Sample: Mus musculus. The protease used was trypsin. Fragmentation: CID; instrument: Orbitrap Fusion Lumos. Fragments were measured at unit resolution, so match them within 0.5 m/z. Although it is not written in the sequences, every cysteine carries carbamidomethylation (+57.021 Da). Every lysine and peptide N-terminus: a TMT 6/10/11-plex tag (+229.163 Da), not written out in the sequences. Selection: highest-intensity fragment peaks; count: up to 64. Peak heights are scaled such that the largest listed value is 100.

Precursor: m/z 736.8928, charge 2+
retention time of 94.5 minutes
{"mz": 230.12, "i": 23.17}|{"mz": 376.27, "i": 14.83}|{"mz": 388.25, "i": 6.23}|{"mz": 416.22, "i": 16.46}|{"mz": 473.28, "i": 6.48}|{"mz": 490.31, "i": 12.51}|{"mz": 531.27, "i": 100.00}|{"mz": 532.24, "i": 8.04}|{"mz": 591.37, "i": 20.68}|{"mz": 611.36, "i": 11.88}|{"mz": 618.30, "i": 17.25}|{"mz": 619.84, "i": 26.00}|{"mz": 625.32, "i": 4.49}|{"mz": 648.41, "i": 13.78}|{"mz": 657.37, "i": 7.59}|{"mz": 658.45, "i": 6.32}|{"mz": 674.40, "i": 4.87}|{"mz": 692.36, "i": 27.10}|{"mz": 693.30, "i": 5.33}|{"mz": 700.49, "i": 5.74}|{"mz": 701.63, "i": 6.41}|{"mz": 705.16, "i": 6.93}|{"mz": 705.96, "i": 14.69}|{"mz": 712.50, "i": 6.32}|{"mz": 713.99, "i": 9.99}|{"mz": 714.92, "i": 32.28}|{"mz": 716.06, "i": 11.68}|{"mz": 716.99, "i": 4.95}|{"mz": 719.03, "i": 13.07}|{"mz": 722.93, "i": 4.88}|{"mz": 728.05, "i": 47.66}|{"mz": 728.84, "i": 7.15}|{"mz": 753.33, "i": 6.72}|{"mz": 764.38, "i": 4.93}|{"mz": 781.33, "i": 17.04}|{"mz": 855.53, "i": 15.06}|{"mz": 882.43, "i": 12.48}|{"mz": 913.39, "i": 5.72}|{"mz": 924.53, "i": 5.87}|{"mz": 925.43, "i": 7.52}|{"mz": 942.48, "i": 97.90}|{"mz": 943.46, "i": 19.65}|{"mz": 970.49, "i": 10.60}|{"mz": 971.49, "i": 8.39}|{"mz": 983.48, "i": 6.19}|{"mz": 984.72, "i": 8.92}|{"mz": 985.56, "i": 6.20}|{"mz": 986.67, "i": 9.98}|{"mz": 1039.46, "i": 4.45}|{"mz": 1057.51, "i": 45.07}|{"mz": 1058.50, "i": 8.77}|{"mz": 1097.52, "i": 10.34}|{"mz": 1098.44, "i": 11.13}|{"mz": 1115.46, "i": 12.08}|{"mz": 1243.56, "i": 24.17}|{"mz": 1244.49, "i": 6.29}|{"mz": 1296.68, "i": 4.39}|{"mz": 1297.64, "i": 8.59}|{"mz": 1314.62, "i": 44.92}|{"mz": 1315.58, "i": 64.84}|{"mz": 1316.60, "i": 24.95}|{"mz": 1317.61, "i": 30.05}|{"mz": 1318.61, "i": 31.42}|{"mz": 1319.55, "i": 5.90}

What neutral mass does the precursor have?
1471.771 Da, which is the difference m/z − 1.00728 multiplied by 2.

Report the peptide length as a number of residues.
Its length is 8 residues.

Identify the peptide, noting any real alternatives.
- WDSYTTNK, 99%

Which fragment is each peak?
y_1 +K = 376.27 | y_2 +N = 490.31 | y_3 +T = 591.37 | y_4 +T = 692.36 | y_5 +Y = 855.53 | y_6 +S = 942.48 | y_7 +D = 1057.51 | b_1 +W = 416.22 | b_2 +D = 531.27 | b_3 +S = 618.30 | b_4 +Y = 781.33 | b_5 +T = 882.43 | b_6 +T = 983.48 | b_7 +N = 1097.52 | y_2-NH3 = 473.28 | y_4-H2O = 674.40 | y_6-H2O = 924.53 | y_6-NH3 = 925.43 | y_7-H2O = 1039.46 | b_4-NH3 = 764.38 | a_1 = 388.25 | a_4 = 753.33 | p-H2O++ = 728.05 | b_2 M+1 = 532.24 | y_4 M+1 = 693.30 | y_6 M+1 = 943.46 | y_7 M+1 = 1058.50

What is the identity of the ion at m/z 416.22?
What appears at m/z 416.22 is b_1, namely the first residue (W), charge 1+.

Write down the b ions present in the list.
b1, b2, b3, b4, b5, b6 and b7.

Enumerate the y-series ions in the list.
y1, y2, y3, y4, y5, y6 and y7.